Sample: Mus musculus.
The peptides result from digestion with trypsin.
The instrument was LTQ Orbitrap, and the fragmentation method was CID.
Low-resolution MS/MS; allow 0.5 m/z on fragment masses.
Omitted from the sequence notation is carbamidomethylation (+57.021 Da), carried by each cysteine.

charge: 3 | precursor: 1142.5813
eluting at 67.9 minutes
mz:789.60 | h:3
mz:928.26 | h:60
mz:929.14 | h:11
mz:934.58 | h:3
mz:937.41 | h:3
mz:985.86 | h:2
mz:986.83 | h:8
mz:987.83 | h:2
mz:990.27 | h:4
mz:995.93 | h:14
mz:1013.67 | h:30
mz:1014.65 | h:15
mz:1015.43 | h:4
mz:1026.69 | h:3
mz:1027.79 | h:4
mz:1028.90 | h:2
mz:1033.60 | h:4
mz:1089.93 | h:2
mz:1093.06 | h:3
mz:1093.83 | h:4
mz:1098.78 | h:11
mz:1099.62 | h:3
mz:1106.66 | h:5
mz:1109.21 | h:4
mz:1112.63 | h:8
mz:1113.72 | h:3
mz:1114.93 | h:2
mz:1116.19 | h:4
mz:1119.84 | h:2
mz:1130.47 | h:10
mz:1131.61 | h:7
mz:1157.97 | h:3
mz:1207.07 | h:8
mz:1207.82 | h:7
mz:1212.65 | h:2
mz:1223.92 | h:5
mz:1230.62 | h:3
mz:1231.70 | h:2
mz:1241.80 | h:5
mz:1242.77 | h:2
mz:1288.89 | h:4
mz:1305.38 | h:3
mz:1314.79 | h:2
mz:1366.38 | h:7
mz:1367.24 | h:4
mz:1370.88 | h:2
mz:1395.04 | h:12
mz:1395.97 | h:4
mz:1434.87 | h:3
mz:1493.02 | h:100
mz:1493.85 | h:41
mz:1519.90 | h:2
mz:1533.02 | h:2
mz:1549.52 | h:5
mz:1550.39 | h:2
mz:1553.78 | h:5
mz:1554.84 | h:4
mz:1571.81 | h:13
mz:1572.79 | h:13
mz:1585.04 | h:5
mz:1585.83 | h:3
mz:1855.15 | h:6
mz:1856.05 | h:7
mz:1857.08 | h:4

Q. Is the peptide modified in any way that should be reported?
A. No, nothing to report.

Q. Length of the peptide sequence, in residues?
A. Peptide length = 31 residues.

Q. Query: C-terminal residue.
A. Arginine, R.

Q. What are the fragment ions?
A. {"1493.02": "y(27)^2", "928.26": "y(16)^2", "1013.67": "y(9)", "1014.65": "y(9)+i", "995.93": "y(27)^3", "1571.81": "b(15)", "1572.79": "b(15)+i", "1395.04": "y(25)^2", "1098.78": "y(19)^2", "1112.63": "y(10)", "1366.38": "y(24)^2", "1856.05": "y(16)+i", "1855.15": "y(16)", "1549.52": "y(28)^2", "1241.80": "y(11)", "1585.04": "y(29)^2", "1113.72": "y(10)+i", "1093.06": "b(20)^2", "1242.77": "y(11)+i"}

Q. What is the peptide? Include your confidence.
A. EQALPVGGVELHPEDPPQYQEVPLDEAVTLR
ID confidence: very high, 99%
Lower-ranked matches: none found

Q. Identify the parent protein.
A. Transmembrane protein 132A (Tmem132a, Q922P8), residues 225 to 255.